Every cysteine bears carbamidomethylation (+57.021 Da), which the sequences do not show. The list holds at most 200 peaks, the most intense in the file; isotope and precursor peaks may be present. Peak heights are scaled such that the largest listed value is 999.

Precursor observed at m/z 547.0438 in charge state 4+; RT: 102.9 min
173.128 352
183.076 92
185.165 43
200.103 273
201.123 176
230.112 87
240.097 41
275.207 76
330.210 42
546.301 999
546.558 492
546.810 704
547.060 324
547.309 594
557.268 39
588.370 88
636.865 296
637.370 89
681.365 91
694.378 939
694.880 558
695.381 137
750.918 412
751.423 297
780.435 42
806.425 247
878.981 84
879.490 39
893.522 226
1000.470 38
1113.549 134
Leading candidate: AQTQQQLDATRQDIAELKK
Estimated confidence: very likely
Mods: none; Calculated monoisotopic mass: 2184.1499 Da; Mass error: -1.7 ppm; Backbone bonds with an ion: 8 of 18; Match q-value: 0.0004; Protein match: Peptidase, M23/M37 family (PP_5057, Q88CX3); Residues: 23-41; Taxon: Pseudomonas putida; Residues the ladder does not order: A1-Q2, T3-Q4, A9-I14, A15-L17
Fragment ions:
694.378 → y12 2+
694.880 → y12 2+ iso1
750.918 → y13 2+
751.423 → y13 2+ iso1
636.865 → y11 2+
200.103 → b2
695.381 → y12 2+ iso2
183.076 → b2-NH3
637.370 → y11 2+ iso1
588.370 → y5
230.112 → int. QT
878.981 → y15 2+
275.207 → y2
879.490 → y15 2+ iso1
557.268 → b5

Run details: Origin (species): Pseudomonas putida KT2440. Sample conditions: strain: PaW85 (KT2440 isogenic); material: whole cells; genotype: truA deletion; medium: M9 glucose + casamino acids; time: mid-log phase. Digested with trypsin. Which instrument? LTQ Orbitrap XL.